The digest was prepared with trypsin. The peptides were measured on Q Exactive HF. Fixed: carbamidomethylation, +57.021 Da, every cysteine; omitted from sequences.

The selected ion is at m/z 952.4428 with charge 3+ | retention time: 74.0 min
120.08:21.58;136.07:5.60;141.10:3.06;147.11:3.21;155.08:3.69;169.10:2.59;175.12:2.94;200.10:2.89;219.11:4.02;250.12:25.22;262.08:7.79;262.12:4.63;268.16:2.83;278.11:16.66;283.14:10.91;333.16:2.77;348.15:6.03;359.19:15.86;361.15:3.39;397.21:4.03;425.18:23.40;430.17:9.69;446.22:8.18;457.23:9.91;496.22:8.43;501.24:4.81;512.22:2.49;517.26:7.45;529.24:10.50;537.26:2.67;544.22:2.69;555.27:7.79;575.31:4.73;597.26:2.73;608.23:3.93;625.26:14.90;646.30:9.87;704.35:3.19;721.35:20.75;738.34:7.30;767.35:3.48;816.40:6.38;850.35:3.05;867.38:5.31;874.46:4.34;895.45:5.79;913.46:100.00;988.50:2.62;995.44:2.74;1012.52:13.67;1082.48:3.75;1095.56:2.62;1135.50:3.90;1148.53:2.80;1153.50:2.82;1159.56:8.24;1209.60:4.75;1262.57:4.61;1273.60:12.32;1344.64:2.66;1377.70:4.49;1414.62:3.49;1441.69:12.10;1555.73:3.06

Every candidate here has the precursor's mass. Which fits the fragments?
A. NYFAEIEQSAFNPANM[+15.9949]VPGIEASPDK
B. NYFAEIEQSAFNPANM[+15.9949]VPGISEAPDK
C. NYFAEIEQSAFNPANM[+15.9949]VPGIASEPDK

A: NYFAEIEQSAFNPANM[+15.9949]VPGIEASPDK. b and y ions with a match: 25 for A, 23 for B and 23 for C.

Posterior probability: 99%
Identified fragments: 120.08: F immonium, 136.07: Y immonium, 141.10: int(PA-CO), 147.11: y1, 155.08: int(PG), 169.10: int(PA), 219.11: int(FA), 250.12: a2, 262.08: int(NM[+15.9949]), 262.12: int(FN), 268.16: int(PGI), 278.11: b2, 283.14: int(NPA), 333.16: int(AFN), 348.15: int(FAE), 359.19: y3, 361.15: int(NM[+15.9949]V), 397.21: int(PGIE), 425.18: b3, 430.17: int(PANM[+15.9949]), 446.22: y4, 457.23: y9++, 496.22: b4, 517.26: y5, 529.24: int(PANM[+15.9949]V), 555.27: int(PGIEAS), 597.26: a5, 608.23: b5-NH3, 625.26: b5, 646.30: y6, 721.35: y14++, 738.34: b6, 816.40: y8, 850.35: b7-NH3, 867.38: b7, 895.45: y9-H2O, 913.46: y9, 995.44: b8, 1012.52: y10, 1082.48: b9, 1095.56: y11-CH4SO, 1135.50: b10-H2O, 1153.50: b10, 1159.56: y11, 1209.60: y12-CH4SO, 1273.60: y12, 1344.64: y13, 1377.70: y14-CH4SO, 1414.62: b12, 1441.69: y14, 1555.73: y15